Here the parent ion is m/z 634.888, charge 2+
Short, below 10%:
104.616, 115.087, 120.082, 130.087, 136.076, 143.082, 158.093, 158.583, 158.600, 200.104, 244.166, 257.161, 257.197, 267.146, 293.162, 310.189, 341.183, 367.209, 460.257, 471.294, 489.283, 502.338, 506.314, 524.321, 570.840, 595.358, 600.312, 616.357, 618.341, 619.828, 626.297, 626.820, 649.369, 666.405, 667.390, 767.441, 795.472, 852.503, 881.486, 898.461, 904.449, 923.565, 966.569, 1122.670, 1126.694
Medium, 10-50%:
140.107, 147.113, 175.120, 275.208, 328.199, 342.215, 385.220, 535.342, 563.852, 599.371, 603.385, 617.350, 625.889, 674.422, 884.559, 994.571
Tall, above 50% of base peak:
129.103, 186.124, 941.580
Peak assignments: 147.113 y1 +K, 275.208 y2 +K, 502.338 y5 +GGI, 603.385 y6 +T, 674.422 y7 +A, 884.559 y9 +PL, 941.580 y10 +G, 471.294 y10^2, 535.342 y11^2 +K, 1126.694 y12 +G, 563.852 y12^2, 599.371 y13^2 +A, 143.082 b2 +AA, 200.104 b3 +G, 328.199 b4 +K, 385.220 b5 +G, 595.358 b7 +PL, 767.441 b9 +AT, 881.486 b11 +GG, 994.571 b12 +I, 1122.670 b13 +K, 129.103 y1-H2O, 130.087 y1-NH3, 257.197 y2-H2O, 923.565 y10-H2O, 310.189 b4-H2O, 367.209 b5-H2O, 649.369 b8-NH3, 115.087 a2, 966.569 a12, 625.889 precursor-H2O^2, 186.124 internal GK, 257.161 internal AGK
Peptide: AAGKGPLATGGIKK
Confidence: 99%
Chemical formula: C56H101N17O16
Theoretical neutral mass: 1267.7612 Da
Protein: Translation machinery-associated protein 7 (TMA7, Q9Y2S6)
Taxon: Homo sapiens
Order not shown by the fragments: P6-L7

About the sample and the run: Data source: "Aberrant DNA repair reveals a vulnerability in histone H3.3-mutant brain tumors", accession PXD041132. Source organism: Homo sapiens. The digest was prepared with trypsin. Spectra were acquired by HCD fragmentation; the instrument was Q Exactive HF.